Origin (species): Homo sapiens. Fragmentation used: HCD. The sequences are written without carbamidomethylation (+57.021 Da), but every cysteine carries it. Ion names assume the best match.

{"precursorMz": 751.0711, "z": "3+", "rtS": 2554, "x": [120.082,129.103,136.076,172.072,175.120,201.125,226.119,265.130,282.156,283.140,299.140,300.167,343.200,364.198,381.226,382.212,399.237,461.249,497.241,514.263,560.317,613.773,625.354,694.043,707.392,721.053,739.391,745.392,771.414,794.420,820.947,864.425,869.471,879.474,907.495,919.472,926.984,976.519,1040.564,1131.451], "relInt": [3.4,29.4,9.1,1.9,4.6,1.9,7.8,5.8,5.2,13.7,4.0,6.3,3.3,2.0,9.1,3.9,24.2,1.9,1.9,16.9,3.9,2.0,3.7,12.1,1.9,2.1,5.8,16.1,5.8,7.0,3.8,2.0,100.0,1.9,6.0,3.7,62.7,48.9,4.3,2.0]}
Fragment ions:
- 175.120: y1
- 879.474: y8
- 625.354: y11++
- 771.414: y13++
- 820.947: y14++
- 869.471: y15++
- 926.984: y16++
- 976.519: y17++
- 1040.564: y18++
- 694.043: y18+++
- 172.072: b2
- 300.167: b3
- 399.237: b4
- 514.263: b5
- 282.156: b3-H2O
- 283.140: b3-NH3
- 381.226: b4-H2O
- 382.212: b4-NH3
- 497.241: b5-NH3
- 745.392: precursor-NH3+++
- 201.125: SL internal
- 343.200: KVD internal
- 120.082: imm. F
- 136.076: imm. Y
Peptide call: GNKVDPVYETLRFGTSLAQR, probability 90%
Share of listed intensity explained: 81%; Backbone bonds with an ion: 9 of 19